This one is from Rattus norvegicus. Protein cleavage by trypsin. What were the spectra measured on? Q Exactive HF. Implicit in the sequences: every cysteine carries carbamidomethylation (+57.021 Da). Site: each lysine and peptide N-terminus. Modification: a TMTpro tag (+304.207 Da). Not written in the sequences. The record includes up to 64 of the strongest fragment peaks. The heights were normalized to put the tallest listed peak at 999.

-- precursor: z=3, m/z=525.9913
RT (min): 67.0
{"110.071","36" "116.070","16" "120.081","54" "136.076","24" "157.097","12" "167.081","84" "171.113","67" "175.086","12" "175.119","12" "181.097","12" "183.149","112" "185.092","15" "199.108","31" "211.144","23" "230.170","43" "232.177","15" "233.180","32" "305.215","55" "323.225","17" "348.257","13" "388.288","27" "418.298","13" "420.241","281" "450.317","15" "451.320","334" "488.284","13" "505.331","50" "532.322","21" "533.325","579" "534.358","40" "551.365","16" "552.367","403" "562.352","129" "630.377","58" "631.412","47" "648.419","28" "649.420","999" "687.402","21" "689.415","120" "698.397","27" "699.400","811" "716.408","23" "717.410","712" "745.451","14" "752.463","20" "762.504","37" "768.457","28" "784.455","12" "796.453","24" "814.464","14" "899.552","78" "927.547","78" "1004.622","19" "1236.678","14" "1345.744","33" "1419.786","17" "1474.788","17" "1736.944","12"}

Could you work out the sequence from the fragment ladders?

With a charge of 3+, the precursor at m/z 525.9913 amounts to 1574.952 Da as a neutral molecule.

y ions: C-terminus first, starting mass water plus a proton (19.018):
y1 451.320: +432.302 = K(+304.21)
y2 552.367: +101.047 = T
y3 649.420: +97.053 = P
y4 762.504: +113.084 = L/I
From the last y ion up to MH+: 813.46 = a gap of unknown composition

b series, N-terminal end first, starting from the mass of a proton (1.007):
b1 420.241: +419.234 = D with the terminal +304.21
b2 533.325: +113.084 = L/I
b3 630.377: +97.052 = P
b4 717.410: +87.033 = S
b5 814.464: +97.054 = P
b6 927.547: +113.083 = L/I
Gap from the last b ion to MH+ - H2O: 630.40 = a gap of unknown composition

Matched peptide: DLPSPLPTK. Calculated mass: 1574.953 Da. The steps do not tell L from I, so the letters chosen there are not shown by the ladders.

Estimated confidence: 99%
Assigned peaks: 157.097: PS-CO internal, 167.081: PS-H2O internal, 171.113: PT-CO internal, 181.097: PT-H2O internal, 183.149: LP-CO internal, 185.092: PS internal, 199.108: PT internal, 211.144: LP internal, 305.215: intact tag, 420.241: b1, 451.320: y1, 505.331: a2, 533.325: b2, 534.358: y2-H2O, 552.367: y2, 630.377: b3, 631.412: y3-H2O, 649.420: y3, 689.415: a4, 699.400: b4-H2O, 717.410: b4, 762.504: y4, 796.453: b5-H2O, 814.464: b5, 899.552: a6, 927.547: b6